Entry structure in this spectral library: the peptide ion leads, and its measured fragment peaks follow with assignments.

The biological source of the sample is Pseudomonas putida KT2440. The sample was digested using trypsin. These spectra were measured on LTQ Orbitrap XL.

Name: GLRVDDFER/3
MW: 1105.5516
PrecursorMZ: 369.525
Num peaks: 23
86.097 100 imm. L/I
120.081 74 imm. F
129.103 3
143.118 86 a2+
171.114 2 b2+
175.119 44 y1+
187.144 6
199.647 6
226.117 3 y3++
286.152 13 y2-H2O+
304.161 66 y2+
327.213 25 b3+
371.199 18
451.228 50 y3+
459.723 9 y7-H2O++
468.730 60 y7++
486.231 19 internal RVDD
521.309 2
522.309 18
541.308 10 b5+
566.256 17 y4+
623.359 26
656.336 29 b6+
Estimated probability: 99%